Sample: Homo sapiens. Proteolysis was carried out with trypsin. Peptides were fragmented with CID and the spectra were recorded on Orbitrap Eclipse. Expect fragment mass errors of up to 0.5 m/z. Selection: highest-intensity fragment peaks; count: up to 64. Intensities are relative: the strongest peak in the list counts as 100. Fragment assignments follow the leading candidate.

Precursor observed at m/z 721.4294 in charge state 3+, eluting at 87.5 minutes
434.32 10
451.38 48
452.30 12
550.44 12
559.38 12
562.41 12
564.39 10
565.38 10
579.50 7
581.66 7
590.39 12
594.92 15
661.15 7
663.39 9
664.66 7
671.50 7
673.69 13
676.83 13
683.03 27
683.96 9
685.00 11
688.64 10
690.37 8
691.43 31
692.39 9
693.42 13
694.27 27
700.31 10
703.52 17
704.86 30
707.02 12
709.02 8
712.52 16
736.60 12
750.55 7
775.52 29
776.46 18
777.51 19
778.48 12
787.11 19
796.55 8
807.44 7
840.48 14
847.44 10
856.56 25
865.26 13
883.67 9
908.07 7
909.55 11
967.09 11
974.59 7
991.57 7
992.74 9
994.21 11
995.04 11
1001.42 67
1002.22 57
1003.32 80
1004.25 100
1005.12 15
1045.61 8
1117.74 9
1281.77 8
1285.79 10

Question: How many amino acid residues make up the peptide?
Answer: Peptide length = 11 residues.

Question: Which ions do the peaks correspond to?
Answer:
434.32  b(1) or y(1)-NH3
451.38  y(1)
452.30  y(1) isotope
559.38  y(4)^2
562.41  a(3)
590.39  b(3)
594.92  y(5)^2
691.43  b(4)
692.39  b(4) isotope
736.60  y(7)^2
787.11  y(8)^2
865.26  y(10)^2
883.67  y(2)
974.59  b(6)
1045.61  b(7)
1117.74  y(4)

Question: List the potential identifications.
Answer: (tmtpro)-EGVTPWASFK(tmtpro)K(tmtpro)
Match probability: 0.99

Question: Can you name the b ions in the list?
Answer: b3, b4, b6 and b7.

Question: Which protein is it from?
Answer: A-kinase anchor protein 12 (AKAP12, Q02952), residues 605 to 615.

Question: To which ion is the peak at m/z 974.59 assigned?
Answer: That peak, m/z 974.59, is b(6): the first 6 residues (EGVTPW), charge 1+.

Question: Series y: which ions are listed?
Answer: y1, y2, y4, y5, y7, y8 and y10.